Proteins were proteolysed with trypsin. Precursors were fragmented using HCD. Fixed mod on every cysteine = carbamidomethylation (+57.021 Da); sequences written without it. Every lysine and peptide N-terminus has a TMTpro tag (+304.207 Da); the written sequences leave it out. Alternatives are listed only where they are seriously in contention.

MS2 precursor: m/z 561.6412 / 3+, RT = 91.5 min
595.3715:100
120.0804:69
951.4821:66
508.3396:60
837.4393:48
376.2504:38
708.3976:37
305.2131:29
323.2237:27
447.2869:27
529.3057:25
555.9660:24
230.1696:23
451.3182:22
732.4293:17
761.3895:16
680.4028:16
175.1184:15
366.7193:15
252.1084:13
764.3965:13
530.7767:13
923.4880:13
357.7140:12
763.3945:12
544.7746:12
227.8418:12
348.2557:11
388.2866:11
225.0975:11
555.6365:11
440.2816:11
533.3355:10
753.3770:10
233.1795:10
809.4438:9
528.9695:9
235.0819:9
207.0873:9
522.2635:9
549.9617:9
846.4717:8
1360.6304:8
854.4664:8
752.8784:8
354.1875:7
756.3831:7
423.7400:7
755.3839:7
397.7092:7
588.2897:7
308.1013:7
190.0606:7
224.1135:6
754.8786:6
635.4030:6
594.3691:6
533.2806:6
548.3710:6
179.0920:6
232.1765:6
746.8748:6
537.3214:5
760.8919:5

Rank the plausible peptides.
AANFENHSGK (99%)

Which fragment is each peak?
120.0804 Imm-F, 207.0873 int. HS-H2O, 224.1135 int. NH-CO, 225.0975 int. HS, 252.1084 int. NH, 305.2131 whole tag, 348.2557 a1, 357.7140 y4-H2O^2, 366.7193 y4^2, 376.2504 b1, 423.7400 y5^2, 447.2869 b2, 451.3182 y1, 508.3396 y2, 533.3355 a3, 544.7746 b7^2, 555.6365 precursor-H2O^3, 555.9660 precursor-NH3^3, 588.2897 b8^2, 595.3715 y3, 680.4028 a4, 708.3976 b4, 732.4293 y4, 809.4438 a5, 837.4393 b5, 846.4717 y5, 923.4880 a6, 951.4821 b6

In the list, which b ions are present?
b1, b2, b4, b5, b6, b7 and b8.

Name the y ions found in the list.
y1, y2, y3, y4 and y5.